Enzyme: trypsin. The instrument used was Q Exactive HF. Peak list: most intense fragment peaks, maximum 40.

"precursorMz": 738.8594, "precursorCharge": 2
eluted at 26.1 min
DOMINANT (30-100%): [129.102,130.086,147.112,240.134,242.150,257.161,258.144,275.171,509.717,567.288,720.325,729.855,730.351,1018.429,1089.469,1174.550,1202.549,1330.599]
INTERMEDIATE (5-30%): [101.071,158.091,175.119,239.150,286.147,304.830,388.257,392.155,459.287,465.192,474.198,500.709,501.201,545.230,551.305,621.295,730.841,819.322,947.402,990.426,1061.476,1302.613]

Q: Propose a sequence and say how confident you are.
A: EMDREASQAALQK (0.99)

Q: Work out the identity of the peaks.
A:
147.112,y1 +K
275.171,y2 +Q
388.257,y3 +L
459.287,y4 +A
551.305,y10++
819.322,b7
947.402,b8 +Q
474.198,b8++
1018.429,b9 +A
509.717,b9++
1089.469,b10 +A
545.230,b10++
1202.549,b11 +L
1330.599,b12 +Q
129.102,y1-H2O
130.086,y1-NH3
257.161,y2-H2O
258.144,y2-NH3
465.192,b8-H2O++
500.709,b9-H2O++
501.201,b9-NH3++
990.426,a9
1174.550,a11
1302.613,a12
729.855,p-H2O++
730.351,p-NH3++
242.150,int. LQ
101.071,imm Q

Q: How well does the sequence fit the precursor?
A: Theoretical m/z = 738.8592, thus error = +0.3 ppm.

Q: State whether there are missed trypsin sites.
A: It contains 1, located after R4.

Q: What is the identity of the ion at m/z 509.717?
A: The signal at m/z 509.717 is annotated b9++: the first 9 residues (EMDREASQA), charge 2+.

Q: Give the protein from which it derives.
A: Cocaine esterase (CES2, O00748), residues 362 to 374.